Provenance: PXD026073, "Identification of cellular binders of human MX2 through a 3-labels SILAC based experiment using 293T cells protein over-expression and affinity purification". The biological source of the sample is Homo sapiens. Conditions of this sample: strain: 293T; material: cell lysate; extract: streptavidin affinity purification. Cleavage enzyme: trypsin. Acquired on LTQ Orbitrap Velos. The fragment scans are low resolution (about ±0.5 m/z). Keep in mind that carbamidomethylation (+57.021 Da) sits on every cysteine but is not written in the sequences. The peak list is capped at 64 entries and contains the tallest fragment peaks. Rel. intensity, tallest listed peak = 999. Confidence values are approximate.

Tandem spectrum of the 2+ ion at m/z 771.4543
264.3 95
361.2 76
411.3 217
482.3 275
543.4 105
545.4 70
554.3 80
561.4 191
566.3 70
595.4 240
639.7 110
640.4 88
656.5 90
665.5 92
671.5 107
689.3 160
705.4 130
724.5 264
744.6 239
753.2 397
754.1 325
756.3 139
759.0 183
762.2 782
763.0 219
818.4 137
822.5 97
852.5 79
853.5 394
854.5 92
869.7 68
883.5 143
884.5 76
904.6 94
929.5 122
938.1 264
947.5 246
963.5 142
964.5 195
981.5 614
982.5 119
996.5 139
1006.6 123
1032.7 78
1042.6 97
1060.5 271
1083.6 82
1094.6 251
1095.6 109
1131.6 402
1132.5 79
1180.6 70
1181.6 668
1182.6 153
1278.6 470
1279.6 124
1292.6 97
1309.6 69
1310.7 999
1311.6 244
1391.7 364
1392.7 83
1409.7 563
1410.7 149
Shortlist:
- K(+4.03)VESLQEEIAFLK(+4.03), almost certain
Modifications: a SILAC label on K1 and a SILAC label on K13 | Calculated monoisotopic mass: 1540.8952 Da | Residues whose order the peaks leave open: none
Peak annotations: y2 = 264.3; y3 = 411.3; y4 = 482.3; y5 = 595.4; y6 = 724.5; y7 = 853.5; y8 = 981.5; y9 = 1094.6; y10 = 1181.6; y11 = 1310.7; y12 = 1409.7; y12^2+ = 705.4; b3 = 361.2; b5 = 561.4; b6 = 689.3; b7 = 818.4; b8 = 947.5; b9 = 1060.5; b10 = 1131.6; b10^2+ = 566.3; b11 = 1278.6; b12 = 1391.7; y8-18 = 963.5; y8-17 = 964.5; y11-18 = 1292.6; b5-18 = 543.4; b6-18 = 671.5; b8-18 = 929.5; b9-18 = 1042.6; a9 = 1032.7; precursor-18^2+ = 762.2; y7 13C = 854.5; y8 13C = 982.5; y9 13C = 1095.6; b10 13C = 1132.5; y10 13C = 1182.6; b11 13C = 1279.6; y11 13C = 1311.6; y12 13C = 1410.7